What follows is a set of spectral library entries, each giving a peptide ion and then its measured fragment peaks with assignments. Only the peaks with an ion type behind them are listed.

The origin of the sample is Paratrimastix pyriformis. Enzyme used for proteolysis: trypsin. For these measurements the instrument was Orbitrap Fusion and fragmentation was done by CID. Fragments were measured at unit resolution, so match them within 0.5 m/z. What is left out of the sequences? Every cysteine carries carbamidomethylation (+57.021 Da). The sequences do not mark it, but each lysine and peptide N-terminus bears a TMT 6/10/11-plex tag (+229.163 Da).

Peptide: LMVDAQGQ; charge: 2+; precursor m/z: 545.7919
[536.85, 1000] [prec-H2O++] [887.57, 984] [b6] [204.11, 365] [y2]
[944.47, 365] [b7] [573.35, 276] [b3] [759.33, 242] [b5]
[688.33, 160] [b4] [187.04, 107] [y2-NH3] [474.24, 102] [b2]
[518.12, 100] [y5] [332.07, 93] [y3] [315.28, 80] [a1]
[501.11, 54] [y5-NH3] [343.20, 36] [b1] [617.25, 33] [y6]
Certainty: 99%

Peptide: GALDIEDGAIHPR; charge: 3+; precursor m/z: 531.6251
[525.62, 1000] [prec-H2O+++] [500.87, 983] [b8++] [522.48, 877] [y4]
[593.21, 667] [y5] [504.44, 437] [y9++] [409.30, 411] [y3]
[661.33, 407] [b11++] [272.15, 360] [y2] [586.26, 355] [b4]
[699.32, 331] [b5] [523.35, 321] [y4 13C] [765.25, 245] [y7]
[472.42, 233] [b7++] [325.72, 153] [y6++] [471.21, 144] [b3]
[828.47, 131] [b6] [650.22, 127] [y6] [175.20, 122] [y1]
[383.25, 109] [y7++]
Certainty: 99%

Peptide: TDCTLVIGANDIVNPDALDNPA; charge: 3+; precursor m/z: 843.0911
[752.15, 1000] [b12++] [1032.61, 631] [b7] [695.52, 629] [b11++]
[919.45, 603] [b6] [926.38, 574] [y9] [812.34, 540] [y8]
[927.55, 433] [y9 13C] [801.30, 393] [b13++] [1033.64, 385] [b7 13C]
[1025.47, 344] [y10] [820.40, 306] [b5] [920.59, 281] [b6 13C]
[813.42, 273] [y8 13C] [580.96, 253] [b9++] [545.49, 234] [b8++]
[516.98, 166] [b7++] [1602.92, 135] [b13 13C] [460.35, 123] [b6++]
[1601.89, 121] [b13] [1160.64, 111] [b9] [821.42, 103] [b5 13C]
[1161.79, 95] [b9 13C] [686.83, 92] [b11-H2O++ or b11-NH3++] [858.46, 71] [b14++]
[301.24, 70] [y3] [600.25, 70] [y6] [529.18, 69] [y5]
[1715.97, 68] [b14] [512.21, 67] [y5-NH3] [1138.60, 65] [y11]
[707.20, 57] [b4] [416.17, 53] [y4] [1008.47, 48] [y10-NH3]
[795.36, 37] [y8-NH3] [1503.84, 34] [b12 13C] [1502.86, 33] [b12]
[908.30, 32] [y9-H2O]
Certainty: 99%